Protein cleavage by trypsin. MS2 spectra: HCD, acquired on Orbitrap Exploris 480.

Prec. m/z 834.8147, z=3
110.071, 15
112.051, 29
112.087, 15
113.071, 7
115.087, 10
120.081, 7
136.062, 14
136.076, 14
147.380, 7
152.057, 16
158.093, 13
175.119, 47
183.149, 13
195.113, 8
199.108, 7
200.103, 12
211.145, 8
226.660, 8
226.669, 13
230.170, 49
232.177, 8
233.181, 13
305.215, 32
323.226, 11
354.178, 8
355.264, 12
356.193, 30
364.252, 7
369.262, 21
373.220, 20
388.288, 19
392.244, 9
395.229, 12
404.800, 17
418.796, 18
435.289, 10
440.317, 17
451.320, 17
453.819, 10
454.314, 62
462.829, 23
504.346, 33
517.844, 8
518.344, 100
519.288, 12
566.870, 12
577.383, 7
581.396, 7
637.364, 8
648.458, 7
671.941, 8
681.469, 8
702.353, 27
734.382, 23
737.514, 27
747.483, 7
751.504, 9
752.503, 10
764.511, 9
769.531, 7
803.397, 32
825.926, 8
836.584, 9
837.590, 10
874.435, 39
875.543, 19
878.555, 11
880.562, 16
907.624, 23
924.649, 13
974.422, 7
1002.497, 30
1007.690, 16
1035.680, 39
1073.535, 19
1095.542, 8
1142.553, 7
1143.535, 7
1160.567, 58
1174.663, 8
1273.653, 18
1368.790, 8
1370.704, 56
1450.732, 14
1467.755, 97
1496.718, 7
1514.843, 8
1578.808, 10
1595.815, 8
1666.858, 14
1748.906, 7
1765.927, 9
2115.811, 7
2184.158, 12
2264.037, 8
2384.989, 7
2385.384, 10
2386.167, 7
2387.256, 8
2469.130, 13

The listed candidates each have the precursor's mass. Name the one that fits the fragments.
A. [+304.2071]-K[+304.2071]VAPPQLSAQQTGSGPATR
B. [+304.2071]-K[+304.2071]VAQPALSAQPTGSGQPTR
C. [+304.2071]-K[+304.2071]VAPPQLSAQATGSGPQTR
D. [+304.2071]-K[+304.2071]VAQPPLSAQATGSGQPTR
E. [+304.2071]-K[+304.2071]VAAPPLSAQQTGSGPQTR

Select D ([+304.2071]-K[+304.2071]VAQPPLSAQATGSGQPTR). Matched b and y ions: 16 for A, 19 for B, 18 for C, 25 for D and 12 for E.

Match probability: 99%
Fragment ions: 112.087 = imm(R-NH3), 158.093 = y1-NH3, 175.119 = y1, 183.149 = internal-PL-CO, 195.113 = internal-PP, 199.108 = internal-PT, 200.103 = internal-AQ, 211.145 = internal-PL, 305.215 = tag ion, 356.193 = y3-NH3, 369.262 = b1(2+), 373.220 = y3, 395.229 = internal-PPLS, 418.796 = b2(2+), 454.314 = b3(2+), 518.344 = b4(2+), 566.870 = b5(2+), 671.941 = b7(2+), 702.353 = y7, 734.382 = y15(2+), 737.514 = b1, 803.397 = y8, 836.584 = b2, 837.590 = b2 isotope, 874.435 = y9, 907.624 = b3, 1002.497 = y10, 1007.690 = a4, 1035.680 = b4, 1073.535 = y11, 1142.553 = y12-H2O, 1143.535 = y12-NH3, 1160.567 = y12, 1273.653 = y13, 1370.704 = y14, 1450.732 = y15-NH3, 1467.755 = y15, 1595.815 = y16, 1666.858 = y17, 1748.906 = y18-NH3, 1765.927 = y18